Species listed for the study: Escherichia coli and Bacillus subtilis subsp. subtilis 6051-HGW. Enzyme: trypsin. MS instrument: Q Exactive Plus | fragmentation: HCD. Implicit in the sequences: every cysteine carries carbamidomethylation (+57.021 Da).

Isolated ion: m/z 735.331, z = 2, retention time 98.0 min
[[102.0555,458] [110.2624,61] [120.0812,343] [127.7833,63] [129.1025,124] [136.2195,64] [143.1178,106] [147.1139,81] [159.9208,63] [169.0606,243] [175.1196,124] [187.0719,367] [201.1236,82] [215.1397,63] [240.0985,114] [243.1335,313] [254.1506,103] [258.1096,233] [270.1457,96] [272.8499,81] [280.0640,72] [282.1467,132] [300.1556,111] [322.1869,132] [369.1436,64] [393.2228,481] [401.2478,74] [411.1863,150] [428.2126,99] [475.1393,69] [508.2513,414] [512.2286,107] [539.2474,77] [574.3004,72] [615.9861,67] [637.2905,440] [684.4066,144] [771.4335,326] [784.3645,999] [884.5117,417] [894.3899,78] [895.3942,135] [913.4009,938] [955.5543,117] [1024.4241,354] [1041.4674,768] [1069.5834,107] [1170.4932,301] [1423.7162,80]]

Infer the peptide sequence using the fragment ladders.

Precursor at m/z 735.331 and 2+, hence neutral mass 1468.647 Da.

y ions, from the C-terminus, starting at water plus a proton (19.018):
y1 175.1196: +156.1018 = R
y2 322.1869: +147.0673 = F
y3 393.2228: +71.0359 = A
y4 508.2513: +115.0285 = D
y5 637.2905: +129.0392 = E
y6 784.3645: +147.0740 = F
y7 913.4009: +129.0364 = E
y8 1041.4674: +128.0665 = Q
y9 1170.4932: +129.0258 = E
What is left from the last y ion to MH+: 299.16 = a gap consistent with L/I + W

For the b series, read from the N-terminus and start from a proton (1.007):
b ion 187.0719: +186.0646 = a gap consistent with W, or A + D, or E + G
b ion 300.1556: +113.0837 = L/I

These singly charged ions give only part of the sequence: <gap 186.0646>LEQEFEDAFR. Each L may be isoleucine.

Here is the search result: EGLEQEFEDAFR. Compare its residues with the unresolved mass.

186.0646 Da is EG, whose residues add up to 186.064.
Calculated mass 1468.647 Da; observed 1468.647 Da.

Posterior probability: 0.99
Explained peaks:
102.0555 → a1
120.0812 → immonium F
169.0606 → b2-18
175.1196 → y1
187.0719 → b2
215.1397 → internal-LE-28
240.0985 → internal-EQ-18
243.1335 → internal-LE
258.1096 → internal-EQ
282.1467 → b3-18
300.1556 → b3
322.1869 → y2
393.2228 → y3
411.1863 → b4-18
428.2126 → internal-GLEQ
508.2513 → y4
512.2286 → y8-18^2
539.2474 → b5-18
637.2905 → y5
784.3645 → y6
895.3942 → y7-18
913.4009 → y7
1024.4241 → y8-17
1041.4674 → y8
1170.4932 → y9